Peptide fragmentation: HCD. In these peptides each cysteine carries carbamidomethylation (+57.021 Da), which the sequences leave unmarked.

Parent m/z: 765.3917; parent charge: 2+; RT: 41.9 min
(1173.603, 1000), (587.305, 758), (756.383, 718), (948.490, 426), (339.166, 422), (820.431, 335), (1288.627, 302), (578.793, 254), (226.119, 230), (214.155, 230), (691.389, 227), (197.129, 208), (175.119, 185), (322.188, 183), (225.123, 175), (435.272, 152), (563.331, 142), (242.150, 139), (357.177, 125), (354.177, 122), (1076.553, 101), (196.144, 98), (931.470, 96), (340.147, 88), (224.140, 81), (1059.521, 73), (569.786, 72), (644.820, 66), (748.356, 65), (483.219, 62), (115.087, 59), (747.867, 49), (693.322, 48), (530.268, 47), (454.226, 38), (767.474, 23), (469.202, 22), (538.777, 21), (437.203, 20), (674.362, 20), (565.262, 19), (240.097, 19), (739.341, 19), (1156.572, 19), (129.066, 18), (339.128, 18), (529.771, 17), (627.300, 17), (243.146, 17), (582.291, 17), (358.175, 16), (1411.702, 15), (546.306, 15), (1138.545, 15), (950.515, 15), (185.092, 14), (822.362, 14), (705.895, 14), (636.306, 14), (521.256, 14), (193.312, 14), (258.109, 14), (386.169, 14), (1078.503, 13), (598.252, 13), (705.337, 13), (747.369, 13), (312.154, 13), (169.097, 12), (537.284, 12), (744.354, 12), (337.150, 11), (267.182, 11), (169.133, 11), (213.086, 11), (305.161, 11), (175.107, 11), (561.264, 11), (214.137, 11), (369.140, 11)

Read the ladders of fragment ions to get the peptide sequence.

Given a precursor m/z of 765.3917 and a charge of 2+, the neutral mass equals 1528.769 Da.

Reading the y ions from the C-terminus, with water plus a proton (19.018) as the start:
y1 175.119: +156.101 = R
y2 322.188: +147.069 = F
y3 435.272: +113.084 = L/I
y4 563.331: +128.059 = Q
y5 691.389: +128.058 = Q
y6 820.431: +129.042 = E
y7 948.490: +128.059 = Q
y8 1076.553: +128.063 = Q
y9 1173.603: +97.050 = P
y10 1288.627: +115.024 = D
From the last y ion to the intact peptide (MH+): 241.15 = a gap that could be L/I + Q

b ions, from the N-terminus, starting at a proton (1.007):
b2 242.150: +241.143 = a gap that could be L/I + Q
b3 357.177: +115.027 = D
b4 454.226: +97.049 = P
b5 582.291: +128.065 = Q

Reading, N- to C-terminus: {241.143}DPQQEQQLFR (unresolved stretches are given as masses). I and L are not distinguished.

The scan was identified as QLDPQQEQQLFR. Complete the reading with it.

241.143 = QL (calculated 241.143)
Whole peptide: calculated 1528.763 Da, measured 1528.769.

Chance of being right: 99%
Explained peaks: 175.119 y1; 185.092 int(DP-CO); 213.086 int(DP); 214.155 a2; 224.140 b2-H2O; 225.123 b2-NH3; 226.119 int(PQ); 240.097 int(QE-H2O); 242.150 b2; 258.109 int(QE); 305.161 y2-NH3; 322.188 y2; 339.166 b3-H2O; 340.147 b3-NH3; 354.177 int(PQQ); 357.177 b3; 386.169 int(QQE); 435.272 y3; 437.203 b4-NH3; 454.226 b4; 469.202 int(DPQQ); 483.219 int(PQQE); 529.771 y8-H2O++; 530.268 y8-NH3++; 538.777 y8++; 546.306 y4-NH3; 563.331 y4; 565.262 b5-NH3; 578.793 y9-NH3++; 582.291 b5; 587.305 y9++; 636.306 y10-NH3++; 644.820 y10++; 674.362 y5-NH3; 691.389 y5; 693.322 b6-NH3; 739.341 int(PQQEQQ); 756.383 parent-H2O++; 820.431 y6; 822.362 b7-NH3; 931.470 y7-NH3; 948.490 y7; 1059.521 y8-NH3; 1076.553 y8; 1156.572 y9-NH3; 1173.603 y9; 1288.627 y10